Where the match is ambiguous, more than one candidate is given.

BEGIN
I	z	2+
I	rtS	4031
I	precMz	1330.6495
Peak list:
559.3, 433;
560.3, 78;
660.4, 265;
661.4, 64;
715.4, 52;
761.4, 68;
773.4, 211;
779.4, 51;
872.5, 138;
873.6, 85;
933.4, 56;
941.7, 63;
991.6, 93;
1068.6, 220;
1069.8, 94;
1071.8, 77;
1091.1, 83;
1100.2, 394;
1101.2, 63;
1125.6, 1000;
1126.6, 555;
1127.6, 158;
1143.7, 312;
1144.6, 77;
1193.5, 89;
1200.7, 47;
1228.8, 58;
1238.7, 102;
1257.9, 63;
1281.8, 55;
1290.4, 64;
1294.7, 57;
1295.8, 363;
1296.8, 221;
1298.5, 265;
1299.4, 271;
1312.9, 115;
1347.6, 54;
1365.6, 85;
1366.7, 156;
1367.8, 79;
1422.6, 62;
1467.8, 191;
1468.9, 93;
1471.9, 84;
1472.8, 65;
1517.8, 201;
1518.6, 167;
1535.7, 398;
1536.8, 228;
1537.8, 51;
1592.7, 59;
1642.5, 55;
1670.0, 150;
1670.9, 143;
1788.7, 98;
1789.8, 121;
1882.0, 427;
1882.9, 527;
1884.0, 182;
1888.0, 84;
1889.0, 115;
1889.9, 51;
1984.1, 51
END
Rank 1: M(ox)GGISGPYPDSDTAGIGPVVLTPEWK (confident, 99%)
Chemical formula: C119H182N28O39S; Calculated monoisotopic mass: 2659.2840 Da; Precursor error: +0.2 ppm; Intensity explained: 82%; Bond coverage: 16 of 25
Ions assigned:
- 1125.6: y10
- 1126.6: y10 M+1
- 1882.9: y18 M+1
- 559.3: y4
- 1882.0: y18
- 1535.7: b16
- 1100.2: y21++
- 1295.8: y12
- 1143.7: y22++
- 660.4: y5
- 1536.8: b16 M+1
- 1296.8: y12 M+1
- 1068.6: y9
- 773.4: y6
- 1517.8: b16-H2O
- 1467.8: y14
- 1518.6: b16-H2O M+1
- 1366.7: y13
- 1670.0: y16
- 1670.9: y16 M+1
- 872.5: y7
- 1789.8: b19 M+1
- 1889.0: b20 M+1
- 1238.7: y11
- 1788.7: b19
- 1069.8: y9 M+1
- 1468.9: y14 M+1
- 991.6: b10
- 1193.5: b12
- 873.6: y7 M+1
- 1365.6: b14
- 1888.0: b20
- 1091.1: y21-H2O++
- 1367.8: y13 M+1
- 560.3: y4 M+1
- 1071.8: y20++
- 761.4: b8-H2O
- 661.4: y5 M+1
- 941.7: y18++
- 1422.6: b15
- 1592.7: b17
- 1228.8: y24++
- 1347.6: b14-H2O
- 779.4: b8

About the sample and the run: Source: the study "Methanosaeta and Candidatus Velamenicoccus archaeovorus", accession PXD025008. Experimental condition: run type: fraction series; organism: Methanosaeta and Candidatus Velamenicoccus archaeovorus (enrichment culture); material: cells; medium: methanogenic medium with limonene as carbon source; fraction: gel slice 10. The proteins underwent trypsin digestion. Instrument: LTQ Orbitrap Velos (fragmentation by CID). Fragment tolerance: 0.5 m/z.